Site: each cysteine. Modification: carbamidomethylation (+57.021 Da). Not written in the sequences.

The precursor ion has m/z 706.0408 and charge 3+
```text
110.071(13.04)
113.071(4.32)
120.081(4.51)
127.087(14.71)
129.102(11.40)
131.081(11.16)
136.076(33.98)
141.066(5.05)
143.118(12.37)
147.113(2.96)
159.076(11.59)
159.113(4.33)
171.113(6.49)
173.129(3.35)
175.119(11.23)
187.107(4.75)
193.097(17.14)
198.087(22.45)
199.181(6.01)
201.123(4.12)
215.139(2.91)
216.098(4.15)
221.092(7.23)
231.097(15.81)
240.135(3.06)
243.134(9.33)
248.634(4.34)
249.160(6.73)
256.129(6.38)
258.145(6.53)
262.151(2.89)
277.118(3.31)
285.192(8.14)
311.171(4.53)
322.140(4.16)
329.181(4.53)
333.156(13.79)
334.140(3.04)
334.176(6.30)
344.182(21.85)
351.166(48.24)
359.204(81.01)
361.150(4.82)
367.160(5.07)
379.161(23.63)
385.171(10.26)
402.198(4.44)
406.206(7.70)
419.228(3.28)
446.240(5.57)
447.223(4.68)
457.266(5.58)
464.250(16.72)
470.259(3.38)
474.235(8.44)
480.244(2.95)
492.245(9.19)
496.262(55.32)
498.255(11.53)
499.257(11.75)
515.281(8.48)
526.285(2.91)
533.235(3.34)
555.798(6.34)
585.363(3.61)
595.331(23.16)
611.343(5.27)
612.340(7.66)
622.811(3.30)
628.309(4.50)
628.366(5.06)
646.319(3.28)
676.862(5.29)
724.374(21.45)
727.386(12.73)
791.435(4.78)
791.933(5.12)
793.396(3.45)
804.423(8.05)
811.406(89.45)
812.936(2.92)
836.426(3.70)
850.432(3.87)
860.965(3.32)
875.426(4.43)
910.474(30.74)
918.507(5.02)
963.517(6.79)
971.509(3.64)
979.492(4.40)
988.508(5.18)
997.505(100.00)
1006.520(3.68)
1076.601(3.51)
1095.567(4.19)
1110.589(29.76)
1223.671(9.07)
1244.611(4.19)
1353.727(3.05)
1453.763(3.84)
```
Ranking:
- GTGYIK[+43.0058]TELISVSEVHPSR (very strong)
Chemical formula: C92H150N26O31; Calculated monoisotopic mass: 2115.0960 Da; Intensity explained: 79%; Organism: Homo sapiens; Neutral mass: 2115.101 Da; Order not shown by the fragments: G1-T2
Fragment matches:
* 110.071 = imm. H
* 131.081 = a2
* 136.076 = imm. Y
* 141.066 = b2-H2O
* 159.076 = b2
* 159.113 = int. SV-CO
* 173.129 = int. IS-CO
* 175.119 = y1
* 187.107 = int. SV
* 193.097 = int. GY-CO
* 198.087 = b3-H2O
* 201.123 = int. IS
* 215.139 = int. EL-CO
* 216.098 = b3
* 221.092 = int. GY
* 231.097 = int. TE
* 243.134 = int. EL
* 248.634 = y4^2+
* 262.151 = y2
* 285.192 = int. IK[+43.0058]
* 322.140 = int. TGY
* 334.176 = int. GYI
* 344.182 = int. TEL
* 351.166 = a4
* 359.204 = y3
* 361.150 = b4-H2O
* 379.161 = b4
* 402.198 = int. K[+43.0058]TE
* 406.206 = y7^2+
* 447.223 = b8^2+
* 457.266 = int. TELI
* 464.250 = a5
* 474.235 = b5-H2O
* 492.245 = b5
* 496.262 = y4
* 499.257 = y9^2+
* 515.281 = int. IK[+43.0058]TE
* 555.798 = y10^2+
* 595.331 = y5
* 612.340 = y11^2+
* 646.319 = b6-NH3
* 676.862 = y12^2+
* 724.374 = y6
* 727.386 = y13^2+
* 793.396 = y7-H2O
* 804.423 = y14-NH3^2+
* 811.406 = y7
* 812.936 = y14^2+
* 860.965 = y15-NH3^2+
* 875.426 = b8-H2O
* 910.474 = y8
* 979.492 = y9-H2O
* 988.508 = b9-H2O
* 997.505 = y9
* 1006.520 = b9
* 1110.589 = y10
* 1223.671 = y11
* 1453.763 = y13

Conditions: organism=Homo sapiens. Recorded for this sample: clinical group: histologically normal; time: adult; material: CD4+ T cells; extract: SDS-PAGE gel protein fractionation; method: gel fractionation, LTQ Orbitrap Velos; fraction: 33. The sample was digested using trypsin. The experiment used HCD for fragmentation.